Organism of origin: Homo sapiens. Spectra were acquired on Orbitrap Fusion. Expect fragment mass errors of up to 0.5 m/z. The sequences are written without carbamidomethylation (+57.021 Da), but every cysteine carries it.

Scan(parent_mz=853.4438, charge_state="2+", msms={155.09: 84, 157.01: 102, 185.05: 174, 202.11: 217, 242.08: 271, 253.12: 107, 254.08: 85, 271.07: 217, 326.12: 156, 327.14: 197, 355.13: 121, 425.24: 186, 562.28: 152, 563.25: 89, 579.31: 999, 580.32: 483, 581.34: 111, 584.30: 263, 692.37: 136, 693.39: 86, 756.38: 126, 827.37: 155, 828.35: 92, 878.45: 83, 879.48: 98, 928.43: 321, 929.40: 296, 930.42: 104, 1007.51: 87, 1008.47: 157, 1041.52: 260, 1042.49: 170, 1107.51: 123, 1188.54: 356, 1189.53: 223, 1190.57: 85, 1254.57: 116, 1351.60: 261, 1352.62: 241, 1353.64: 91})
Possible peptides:
  SPGLYFLTAGDQGTLR[+10.0083] (0.99)
Modifications: a heavy SILAC label on R16
Molecular formula: C70[13C]6H118N16[15N]4O24
Precursor error: +1.2 ppm
Backbone bonds with an ion: 9 of 15
Protein match: Transducin beta-like protein 3 (TBL3, Q12788)
Observed mass: 1704.873 Da
Residues whose order the peaks leave open: S1-G3, Q12-R16
Ion assignments: y5 (584.30); y7 (756.38); y8 (827.37); y9 (928.43); y10 (1041.52); y11 (1188.54); y12 (1351.60); b3 (242.08); b4 (355.13); b8 (879.48); b10 (1007.51); a2 (157.01); a4 (327.14); b2 or y1 (185.05); y8 isotope (828.35); y10 isotope (1042.49); y11 isotope (1189.53); y12 isotope (1352.62)